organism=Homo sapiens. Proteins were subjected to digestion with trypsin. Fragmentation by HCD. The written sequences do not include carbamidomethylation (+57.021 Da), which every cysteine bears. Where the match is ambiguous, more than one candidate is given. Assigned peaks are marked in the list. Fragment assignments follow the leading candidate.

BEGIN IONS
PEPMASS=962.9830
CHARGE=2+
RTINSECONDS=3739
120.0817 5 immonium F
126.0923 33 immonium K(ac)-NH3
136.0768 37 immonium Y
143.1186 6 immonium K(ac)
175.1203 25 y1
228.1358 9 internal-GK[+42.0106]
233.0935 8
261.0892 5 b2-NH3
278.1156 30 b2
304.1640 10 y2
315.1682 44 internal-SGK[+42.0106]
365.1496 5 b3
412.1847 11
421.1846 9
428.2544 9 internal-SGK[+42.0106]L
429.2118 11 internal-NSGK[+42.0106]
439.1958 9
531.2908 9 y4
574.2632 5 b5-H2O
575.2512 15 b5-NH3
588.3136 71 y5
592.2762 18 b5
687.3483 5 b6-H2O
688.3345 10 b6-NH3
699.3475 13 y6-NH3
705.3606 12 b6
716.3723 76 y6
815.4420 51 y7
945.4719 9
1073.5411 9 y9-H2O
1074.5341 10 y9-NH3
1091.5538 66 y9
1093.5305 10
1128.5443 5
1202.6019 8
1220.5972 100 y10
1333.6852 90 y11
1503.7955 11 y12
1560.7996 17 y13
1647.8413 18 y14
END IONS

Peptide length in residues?
It has 16 residues.

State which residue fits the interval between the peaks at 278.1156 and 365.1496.
The gap amounts to 87.0340; the matching residue is serine (S) at residue mass 87.0320.

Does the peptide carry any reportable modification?
Yes, specifically acetylation on K5.

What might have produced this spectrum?
YNSGK[+42.0106]LEEFVQGNLER
Match confidence: 99%

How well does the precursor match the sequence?
A theoretical m/z of 962.9736 puts the error at +9.8 ppm.